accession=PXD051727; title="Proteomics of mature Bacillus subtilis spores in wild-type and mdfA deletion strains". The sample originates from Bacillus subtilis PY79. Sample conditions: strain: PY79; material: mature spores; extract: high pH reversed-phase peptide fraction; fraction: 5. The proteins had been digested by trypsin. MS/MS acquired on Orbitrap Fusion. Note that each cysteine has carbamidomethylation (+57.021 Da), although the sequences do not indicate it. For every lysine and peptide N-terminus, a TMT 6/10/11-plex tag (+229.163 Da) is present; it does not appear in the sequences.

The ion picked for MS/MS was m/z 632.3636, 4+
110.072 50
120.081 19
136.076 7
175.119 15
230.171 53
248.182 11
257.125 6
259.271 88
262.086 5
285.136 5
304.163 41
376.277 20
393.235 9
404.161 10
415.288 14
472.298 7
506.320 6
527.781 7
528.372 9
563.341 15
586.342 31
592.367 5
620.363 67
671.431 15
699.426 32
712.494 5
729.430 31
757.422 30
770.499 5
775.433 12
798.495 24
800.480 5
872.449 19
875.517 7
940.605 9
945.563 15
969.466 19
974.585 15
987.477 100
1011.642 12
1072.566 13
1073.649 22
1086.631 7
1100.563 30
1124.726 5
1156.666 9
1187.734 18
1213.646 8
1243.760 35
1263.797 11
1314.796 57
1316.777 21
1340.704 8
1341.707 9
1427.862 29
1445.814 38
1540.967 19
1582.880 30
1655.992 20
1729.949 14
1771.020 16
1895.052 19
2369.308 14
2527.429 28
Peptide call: YLGGHNDLLAGLVVVKDER, probability 99%
Modifications: only the fixed ones
Molecular formula: C108[13C]8H190N28[15N]2O32
Calculated monoisotopic mass: 2525.4372 Da
Precursor error: -4.7 ppm
Explained intensity: 40%
Protein's organism: Bacillus subtilis
Fragment ions: 110.072 imm. H, 136.076 imm. Y, 175.119 y1, 230.171 tag ion, 304.163 y2, 393.235 b1, 506.320 b2, 563.341 b3, 592.367 a4, 620.363 b4, 671.431 internal VVKD, 729.430 a5, 757.422 b5, 875.517 y5, 969.466 b7-NH3, 974.585 y6, 1073.649 y7, 1243.760 y9, 1314.796 y10, 1540.967 y12, 1655.992 y13